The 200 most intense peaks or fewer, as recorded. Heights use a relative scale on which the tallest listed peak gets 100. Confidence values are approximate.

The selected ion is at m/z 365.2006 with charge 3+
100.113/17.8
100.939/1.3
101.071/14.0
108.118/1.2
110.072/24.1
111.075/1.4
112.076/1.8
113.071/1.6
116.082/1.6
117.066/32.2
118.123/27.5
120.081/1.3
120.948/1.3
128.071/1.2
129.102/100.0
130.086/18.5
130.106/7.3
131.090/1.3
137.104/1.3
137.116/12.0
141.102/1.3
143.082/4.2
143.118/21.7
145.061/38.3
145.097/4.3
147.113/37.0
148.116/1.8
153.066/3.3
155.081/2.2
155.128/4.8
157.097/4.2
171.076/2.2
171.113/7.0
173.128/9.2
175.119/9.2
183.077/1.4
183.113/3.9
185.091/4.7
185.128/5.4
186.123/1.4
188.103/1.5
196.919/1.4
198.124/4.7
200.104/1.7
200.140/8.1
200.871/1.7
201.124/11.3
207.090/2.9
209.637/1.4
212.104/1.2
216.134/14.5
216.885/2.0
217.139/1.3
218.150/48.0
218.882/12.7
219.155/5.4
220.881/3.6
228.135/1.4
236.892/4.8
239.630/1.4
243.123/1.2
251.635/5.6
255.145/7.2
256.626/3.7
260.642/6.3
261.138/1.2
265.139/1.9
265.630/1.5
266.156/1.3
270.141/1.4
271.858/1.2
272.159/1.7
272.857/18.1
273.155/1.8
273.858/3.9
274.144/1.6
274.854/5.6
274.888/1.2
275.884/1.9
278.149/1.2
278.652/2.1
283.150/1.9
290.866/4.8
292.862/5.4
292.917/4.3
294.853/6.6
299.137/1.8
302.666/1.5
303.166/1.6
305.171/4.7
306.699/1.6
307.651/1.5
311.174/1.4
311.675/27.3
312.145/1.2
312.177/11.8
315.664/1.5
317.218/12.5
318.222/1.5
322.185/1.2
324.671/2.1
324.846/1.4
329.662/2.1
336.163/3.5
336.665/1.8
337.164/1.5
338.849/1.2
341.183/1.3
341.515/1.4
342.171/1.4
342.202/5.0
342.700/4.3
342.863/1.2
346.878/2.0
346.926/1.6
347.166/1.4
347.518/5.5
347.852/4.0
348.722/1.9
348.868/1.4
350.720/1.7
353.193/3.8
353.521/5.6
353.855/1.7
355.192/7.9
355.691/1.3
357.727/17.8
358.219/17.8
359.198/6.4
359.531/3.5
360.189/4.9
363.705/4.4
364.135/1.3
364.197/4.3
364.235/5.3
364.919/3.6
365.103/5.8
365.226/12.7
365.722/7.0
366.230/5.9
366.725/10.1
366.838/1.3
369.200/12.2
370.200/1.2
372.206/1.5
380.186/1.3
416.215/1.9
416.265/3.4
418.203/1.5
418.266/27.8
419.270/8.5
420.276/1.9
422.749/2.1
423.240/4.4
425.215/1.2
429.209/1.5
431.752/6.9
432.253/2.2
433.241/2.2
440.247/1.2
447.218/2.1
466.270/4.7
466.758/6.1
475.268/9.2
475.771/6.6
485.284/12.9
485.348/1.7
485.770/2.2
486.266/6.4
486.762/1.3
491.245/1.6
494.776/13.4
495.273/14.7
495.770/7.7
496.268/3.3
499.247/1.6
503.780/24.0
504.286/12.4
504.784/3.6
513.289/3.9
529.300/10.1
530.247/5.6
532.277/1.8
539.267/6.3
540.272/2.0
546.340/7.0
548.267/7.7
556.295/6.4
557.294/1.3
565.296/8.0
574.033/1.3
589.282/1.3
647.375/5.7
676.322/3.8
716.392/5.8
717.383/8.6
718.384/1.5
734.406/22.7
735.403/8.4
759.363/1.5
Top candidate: SGSKSTQTVAK
Est. probability: 99%
Error: +2.3 ppm
Backbone bonds with an ion: 10 of 10
Taxon: Homo sapiens
Stretches of unproven order: none
Fragment assignments:
imm. Q	101.071
a2+	117.066
y1-H2O+	129.102
y1-NH3+	130.086
y1-H2O+ 13C	130.106
y1-NH3+ 13C	131.090
b2+	145.061
y1+	147.113
y1+ 13C	148.116
y2-H2O+	200.140
y2-NH3+	201.124
y4++	209.637
y2+	218.150
y2+ 13C	219.155
internal GSK-H2O	255.145
b6-H2O++	265.630
internal TVA	272.159
internal GSK	273.155
internal SKS	303.166
y3+	317.218
y3+ 13C	318.222
b7-H2O++	329.662
p-H2O+++	359.198
p-H2O+++ 13C	359.531
b4+	360.189
b8-H2O++	380.186
y4+	418.266
y4+ 13C	419.270
y4+ 13C2	420.276
y8-H2O++	422.749
y8-NH3++	423.240
b5-H2O+	429.209
y8++	431.752
y8++ 13C	432.253
b5+	447.218
y9-H2O++	466.270
y9-NH3++	466.758
y9++	475.268
y9++ 13C	475.771
y10-H2O++	494.776
y10-H2O++ 13C	495.273
y10++	503.780
y10++ 13C	504.286
y10++ 13C2	504.784
y5-NH3+	529.300
b6+	548.267
y6+	647.375
b7+	676.322
y7-H2O+	716.392
y7-NH3+	717.383
y7-NH3+ 13C	718.384
y7+	734.406
y7+ 13C	735.403
b8-H2O+	759.363

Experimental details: Biological source: Homo sapiens. Sample details: material: breast tumour tissue (FFPE) spiked with super-SILAC mix. The proteins had been digested by trypsin. Precursor fragmentation: HCD.